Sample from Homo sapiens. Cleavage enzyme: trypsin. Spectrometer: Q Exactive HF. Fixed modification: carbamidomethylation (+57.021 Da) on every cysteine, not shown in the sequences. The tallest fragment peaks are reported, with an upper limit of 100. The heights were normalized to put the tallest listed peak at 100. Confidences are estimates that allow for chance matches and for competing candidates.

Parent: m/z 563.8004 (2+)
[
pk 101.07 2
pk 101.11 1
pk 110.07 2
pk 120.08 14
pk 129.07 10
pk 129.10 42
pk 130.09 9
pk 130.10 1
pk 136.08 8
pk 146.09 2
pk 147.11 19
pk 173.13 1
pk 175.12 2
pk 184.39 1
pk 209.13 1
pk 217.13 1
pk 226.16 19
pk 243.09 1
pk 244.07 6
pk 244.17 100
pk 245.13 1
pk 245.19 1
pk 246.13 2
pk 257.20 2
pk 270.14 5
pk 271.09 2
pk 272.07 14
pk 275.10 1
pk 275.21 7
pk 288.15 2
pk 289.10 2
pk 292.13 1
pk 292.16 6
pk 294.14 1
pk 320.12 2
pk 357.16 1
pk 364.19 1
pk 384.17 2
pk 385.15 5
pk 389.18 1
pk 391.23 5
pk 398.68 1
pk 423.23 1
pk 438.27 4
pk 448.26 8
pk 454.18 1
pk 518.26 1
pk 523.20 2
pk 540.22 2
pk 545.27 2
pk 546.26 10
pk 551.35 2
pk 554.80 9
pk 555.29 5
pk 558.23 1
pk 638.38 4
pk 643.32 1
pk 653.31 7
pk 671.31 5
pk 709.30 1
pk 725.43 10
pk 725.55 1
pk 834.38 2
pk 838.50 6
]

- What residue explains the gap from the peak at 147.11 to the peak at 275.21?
  Delta = 128.10; match: lysine (K) (residue mass 128.09).

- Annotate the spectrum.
  147.11  y1 +K
275.21  y2 +K
438.27  y3 +Y
551.35  y4 +L
638.38  y5 +S
725.43  y6 +S
838.50  y7 +L
289.10  b2 +QC
129.10  y1-18
130.09  y1-17
257.20  y2-18
271.09  b2-18
272.07  b2-17
384.17  b3-18
385.15  b3-17
558.23  b5-18
671.31  b6-18
834.38  b7-18
101.07  a1
554.80  parent-18^2+
555.29  parent-17^2+
270.14  internal LSS-18
288.15  internal LSS
364.19  internal SLY
101.11  imm(K)
136.08  imm(Y)

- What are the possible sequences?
  QCLSSLYKK
Probability correct: 0.99

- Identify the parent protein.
  COP9 signalosome complex subunit 3 (COPS3, Q9UNS2), residues 297 to 305.

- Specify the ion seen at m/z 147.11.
  Peak at m/z 147.11, assigned y1: the last residue (K), charge 1+.

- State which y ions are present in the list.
  y1, y2, y3, y4, y5, y6 and y7.

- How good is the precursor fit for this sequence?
  The computed m/z is 563.7999; the error is therefore +0.9 ppm.